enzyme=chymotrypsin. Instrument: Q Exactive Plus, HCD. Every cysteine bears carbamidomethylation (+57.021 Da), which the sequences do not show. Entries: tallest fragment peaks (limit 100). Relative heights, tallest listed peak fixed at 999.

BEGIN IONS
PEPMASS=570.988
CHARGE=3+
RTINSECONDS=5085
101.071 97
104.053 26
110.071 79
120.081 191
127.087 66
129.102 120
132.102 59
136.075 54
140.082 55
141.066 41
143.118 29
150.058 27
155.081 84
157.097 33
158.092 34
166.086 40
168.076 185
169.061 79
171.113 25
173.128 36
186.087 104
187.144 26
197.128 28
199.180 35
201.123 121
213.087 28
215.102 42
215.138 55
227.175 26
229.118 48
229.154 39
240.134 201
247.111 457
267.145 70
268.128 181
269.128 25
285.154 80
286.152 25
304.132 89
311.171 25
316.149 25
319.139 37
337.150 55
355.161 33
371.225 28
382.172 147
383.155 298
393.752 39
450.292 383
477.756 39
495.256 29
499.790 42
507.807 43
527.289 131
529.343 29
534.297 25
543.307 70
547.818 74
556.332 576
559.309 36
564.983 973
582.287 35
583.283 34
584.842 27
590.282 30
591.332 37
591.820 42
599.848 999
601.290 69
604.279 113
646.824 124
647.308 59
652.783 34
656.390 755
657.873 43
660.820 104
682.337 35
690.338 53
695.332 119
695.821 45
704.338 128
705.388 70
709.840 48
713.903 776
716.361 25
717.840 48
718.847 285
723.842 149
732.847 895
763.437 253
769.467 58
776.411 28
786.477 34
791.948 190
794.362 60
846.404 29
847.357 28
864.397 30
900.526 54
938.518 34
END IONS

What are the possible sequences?
1) QGVDLSPDITRQRIL (confident)

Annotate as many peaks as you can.
a1 101.071, int GV-28 129.102, y1 132.102, int GV 157.097, a2 158.092, b2-18 168.076, b2-17 169.061, int LS-28 173.128, b2 186.087, int IT-28 187.144, int IT-18 197.128, int LS 201.123, int PD 213.087, int VD 215.102, int IT 215.138, y2-18 227.175, int DL 229.118, b3-18 267.145, b3-17 268.128, b3 285.154, int DLS 316.149, b4-18 382.172, b4-17 383.155, y6^2 393.752, y7^2 450.292, b5-18 495.256, y8^2 507.807, y4 529.343, y9-17^2 547.818, y9^2 556.332, precursor-18^3 564.983, b6-18 582.287, y10-17^2 591.332, y10^2 599.848, y11^2 656.390, y12-17^2 705.388, y12^2 713.903, y13^2 763.437, y6-17 769.467, y14^2 791.948, b8-18 794.362

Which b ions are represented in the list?
b2 and b3.

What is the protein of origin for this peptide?
EPM2A-interacting protein 1 (EPM2AIP1, Q7L775), residues 141 to 155.

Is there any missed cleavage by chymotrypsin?
After L5; 1 in total.

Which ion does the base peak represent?
The ion y10^2 accounts for m/z 599.848: the last 10 residues (SPDITRQRIL), charge 2+.